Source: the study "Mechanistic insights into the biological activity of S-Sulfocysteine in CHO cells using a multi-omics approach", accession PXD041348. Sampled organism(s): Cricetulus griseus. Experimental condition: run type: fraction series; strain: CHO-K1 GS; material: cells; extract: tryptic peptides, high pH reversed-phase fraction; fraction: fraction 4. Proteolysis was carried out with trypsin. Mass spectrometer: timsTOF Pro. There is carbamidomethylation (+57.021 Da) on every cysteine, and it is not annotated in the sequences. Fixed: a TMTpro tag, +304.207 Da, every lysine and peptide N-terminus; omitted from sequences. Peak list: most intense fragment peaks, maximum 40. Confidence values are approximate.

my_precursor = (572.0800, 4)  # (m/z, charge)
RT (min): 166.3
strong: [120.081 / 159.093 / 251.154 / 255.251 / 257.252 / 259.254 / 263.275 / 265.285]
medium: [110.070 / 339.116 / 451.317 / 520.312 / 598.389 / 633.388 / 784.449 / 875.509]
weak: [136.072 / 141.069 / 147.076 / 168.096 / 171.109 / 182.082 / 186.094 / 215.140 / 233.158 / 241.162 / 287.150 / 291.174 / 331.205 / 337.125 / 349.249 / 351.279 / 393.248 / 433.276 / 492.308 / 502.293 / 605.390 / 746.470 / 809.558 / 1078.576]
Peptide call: QSIIELAQQWGEFK, probability 90%
Precursor error: +8.6 ppm | Matched intensity: 25% | Cleavages seen: 8 of 13 | Neutral mass: 2284.291 Da | Order not shown by the fragments: L6-W10, G11-E12
Interpreted peaks: imm(F) at 120.08, imm(W) at 159.09, b1 at 433.28, y1 at 451.32, a2 at 492.31, b2-H2O at 502.29, b2 at 520.31, y2 at 598.39, a3 at 605.39, b3 at 633.39, b4 at 746.47, y4 at 784.45, b5 at 875.51